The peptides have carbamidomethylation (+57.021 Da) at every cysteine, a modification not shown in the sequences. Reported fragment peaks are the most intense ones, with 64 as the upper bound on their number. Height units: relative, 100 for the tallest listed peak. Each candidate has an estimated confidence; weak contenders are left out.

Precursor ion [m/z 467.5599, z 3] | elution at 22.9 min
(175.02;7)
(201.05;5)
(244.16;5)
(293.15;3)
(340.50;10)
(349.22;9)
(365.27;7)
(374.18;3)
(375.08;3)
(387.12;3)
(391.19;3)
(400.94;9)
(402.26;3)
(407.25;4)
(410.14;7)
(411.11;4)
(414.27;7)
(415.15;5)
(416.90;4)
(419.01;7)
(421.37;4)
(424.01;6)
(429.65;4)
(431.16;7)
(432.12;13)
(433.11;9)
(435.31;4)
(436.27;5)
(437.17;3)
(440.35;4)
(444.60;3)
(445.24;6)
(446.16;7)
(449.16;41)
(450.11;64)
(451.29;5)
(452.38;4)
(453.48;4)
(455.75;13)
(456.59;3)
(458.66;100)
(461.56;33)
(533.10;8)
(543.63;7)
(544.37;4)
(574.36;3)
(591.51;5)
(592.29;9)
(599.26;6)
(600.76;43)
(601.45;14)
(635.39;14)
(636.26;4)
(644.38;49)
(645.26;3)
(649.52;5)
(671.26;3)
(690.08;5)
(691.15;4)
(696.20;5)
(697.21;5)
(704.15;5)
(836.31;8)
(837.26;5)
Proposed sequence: ISNGNW[Dioxidation]QSHIGR, 75%
Observed mass: 1399.658 Da
Fragment ions: y1 175.02, b2 201.05, y6-H2O(2+) or y6-NH3(2+) 340.50, y6(2+) 349.22, y10(3+) 400.94, y7(2+) 458.66, prec-H2O(3+) 461.56, y10(2+) 600.76, y11-H2O(2+) 635.39, y11(2+) 644.38, b6 704.15

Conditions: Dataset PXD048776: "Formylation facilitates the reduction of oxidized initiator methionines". Taxonomy: Escherichia coli. Enzyme: trypsin. Peptide fragmentation: CID. The fragment scans are low resolution (about ±0.5 m/z).